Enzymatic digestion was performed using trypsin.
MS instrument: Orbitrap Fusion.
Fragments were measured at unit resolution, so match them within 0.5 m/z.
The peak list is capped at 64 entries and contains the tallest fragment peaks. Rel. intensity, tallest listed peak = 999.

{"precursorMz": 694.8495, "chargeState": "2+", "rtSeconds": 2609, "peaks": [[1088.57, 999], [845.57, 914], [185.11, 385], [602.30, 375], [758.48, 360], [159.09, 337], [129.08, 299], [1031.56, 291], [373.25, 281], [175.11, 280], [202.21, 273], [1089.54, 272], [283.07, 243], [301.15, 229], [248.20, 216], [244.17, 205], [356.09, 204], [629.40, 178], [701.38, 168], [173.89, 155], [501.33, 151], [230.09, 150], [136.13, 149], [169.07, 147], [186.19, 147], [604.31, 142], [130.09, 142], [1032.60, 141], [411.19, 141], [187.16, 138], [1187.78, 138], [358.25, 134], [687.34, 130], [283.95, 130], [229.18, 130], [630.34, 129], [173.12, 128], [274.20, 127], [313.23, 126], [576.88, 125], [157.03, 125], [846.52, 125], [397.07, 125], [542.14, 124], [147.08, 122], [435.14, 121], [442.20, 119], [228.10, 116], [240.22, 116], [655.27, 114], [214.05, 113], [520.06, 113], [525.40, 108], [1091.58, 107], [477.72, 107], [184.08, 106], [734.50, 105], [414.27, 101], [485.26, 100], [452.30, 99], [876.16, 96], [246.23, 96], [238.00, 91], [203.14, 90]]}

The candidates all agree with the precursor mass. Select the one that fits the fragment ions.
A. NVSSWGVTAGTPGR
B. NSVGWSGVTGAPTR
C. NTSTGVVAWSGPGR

Answer: B

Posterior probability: 99%
Annotated peaks:
y1: 175.11
y3: 373.25
y5: 501.33
y6: 602.30
y7: 701.38
y8: 758.48
y9: 845.57
y10: 1031.56
y11: 1088.57
y12: 1187.78
b2: 202.21
b3: 301.15
b4: 358.25
b2-H2O: 184.08
b2-NH3: 185.11
b3-H2O: 283.07
imm. W: 159.09
y9 iso1: 846.52
y10 iso1: 1032.60
y11 iso1: 1089.54